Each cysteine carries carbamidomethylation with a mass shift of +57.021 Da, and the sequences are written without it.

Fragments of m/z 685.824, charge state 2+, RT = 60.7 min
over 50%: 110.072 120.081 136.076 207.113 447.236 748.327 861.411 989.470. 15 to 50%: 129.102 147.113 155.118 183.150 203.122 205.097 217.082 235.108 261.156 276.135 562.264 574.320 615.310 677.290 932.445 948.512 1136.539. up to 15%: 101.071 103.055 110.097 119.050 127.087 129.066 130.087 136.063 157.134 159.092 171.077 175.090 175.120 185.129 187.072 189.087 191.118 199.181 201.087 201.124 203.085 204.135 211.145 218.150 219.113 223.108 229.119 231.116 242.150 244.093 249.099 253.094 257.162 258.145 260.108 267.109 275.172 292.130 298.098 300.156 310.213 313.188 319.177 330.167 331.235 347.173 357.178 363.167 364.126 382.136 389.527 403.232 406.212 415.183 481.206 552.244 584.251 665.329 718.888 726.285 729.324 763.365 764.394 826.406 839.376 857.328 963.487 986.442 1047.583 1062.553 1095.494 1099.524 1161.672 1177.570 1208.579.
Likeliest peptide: YAFGALADDWGGK (prob. 0.99)
Modifications: none
Monoisotopic mass: 1369.6303 Da
Matched intensity: 61%
Backbone bonds with an ion: 11 of 12
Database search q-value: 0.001
Protein match: Flavodoxin (FUT82_06030, A0A0B7GVF8)
Location: 54-66
Residues whose order the peaks leave open: Y1-A2
Assignments: [(147.11, "y(1)"), (204.14, "y(2)"), (261.16, "y(3)"), (447.24, "y(4)"), (562.26, "y(5)"), (677.29, "y(6)"), (748.33, "y(7)"), (861.41, "y(8)"), (932.45, "y(9)"), (989.47, "y(10)"), (1136.54, "y(11)"), (235.11, "b(2)"), (129.10, "y(1)-H2O"), (130.09, "y(1)-NH3"), (207.11, "a(2)"), (101.07, "internal-GA-CO"), (129.07, "internal-GA"), (157.13, "internal-AL-CO"), (185.13, "internal-AL"), (187.07, "internal-AD"), (191.12, "internal-AF-CO"), (205.10, "internal-FG"), (219.11, "internal-AF"), (242.15, "internal-GAL"), (276.14, "internal-AFG"), (300.16, "internal-LAD"), (313.19, "internal-GALA"), (347.17, "internal-AFGA"), (415.18, "internal-LADD"), (120.08, "Imm-F"), (136.08, "Imm-Y"), (159.09, "Imm-W")]

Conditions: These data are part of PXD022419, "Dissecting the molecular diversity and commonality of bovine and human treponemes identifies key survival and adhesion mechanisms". Sample conditions: organism: Treponema phagedenis; material: cell pellet. The digest was prepared with trypsin. Measurements were performed with Q Exactive as the instrument.